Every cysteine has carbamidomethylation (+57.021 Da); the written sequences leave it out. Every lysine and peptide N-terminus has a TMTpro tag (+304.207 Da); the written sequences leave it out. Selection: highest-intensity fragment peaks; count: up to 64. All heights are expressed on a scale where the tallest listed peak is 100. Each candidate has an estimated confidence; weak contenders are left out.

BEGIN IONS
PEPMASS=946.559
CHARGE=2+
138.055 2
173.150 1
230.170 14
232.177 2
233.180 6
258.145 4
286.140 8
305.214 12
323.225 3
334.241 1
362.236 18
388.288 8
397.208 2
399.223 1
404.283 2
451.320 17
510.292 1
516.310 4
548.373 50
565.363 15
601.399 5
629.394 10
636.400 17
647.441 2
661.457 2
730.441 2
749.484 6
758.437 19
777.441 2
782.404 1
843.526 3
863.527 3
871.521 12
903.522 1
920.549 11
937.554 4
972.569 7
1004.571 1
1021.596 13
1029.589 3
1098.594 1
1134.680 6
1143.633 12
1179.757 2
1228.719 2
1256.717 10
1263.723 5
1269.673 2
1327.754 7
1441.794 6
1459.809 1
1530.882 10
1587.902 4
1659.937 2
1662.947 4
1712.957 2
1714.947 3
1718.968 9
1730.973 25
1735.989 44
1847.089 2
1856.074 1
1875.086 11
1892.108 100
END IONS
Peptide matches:
* GPGLEITGNIANK [almost certain]
Modifications: only the fixed ones | Calculated monoisotopic mass: 1891.1024 Da | Intensity explained: 61% | Bond coverage: 11 of 12 | Protein's organism: Python bivittatus | Neutral mass: 1891.103 Da | Residues whose order the peaks leave open: P2-G3
Identified fragments: 305.214 intact tag | 334.241 a1 | 362.236 b1 | 397.208 internal PGLE | 451.320 y1 | 510.292 internal PGLEI | 516.310 b3 | 565.363 y2 | 601.399 a4 | 629.394 b4 | 636.400 y3 | 730.441 a5 | 749.484 y4 | 758.437 b5 | 843.526 a6 | 863.527 y5 | 871.521 b6 | 903.522 y6-NH3 | 920.549 y6 | 937.554 parent-H2O²⁺ | 972.569 b7 | 1004.571 y7-NH3 | 1021.596 y7 | 1029.589 b8 | 1134.680 y8 | 1143.633 b9 | 1228.719 a10 | 1256.717 b10 | 1263.723 y9 | 1327.754 b11 | 1441.794 b12 | 1530.882 y12 | 1892.108 parent

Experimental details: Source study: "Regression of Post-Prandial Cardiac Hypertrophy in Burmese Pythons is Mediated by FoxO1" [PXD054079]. Source species: Python bivittatus. Proteins were subjected to digestion with trypsin. The peptides were measured on Q Exactive HF-X. Where isotope peaks gave a fragment's charge, it was converted to its singly charged m/z.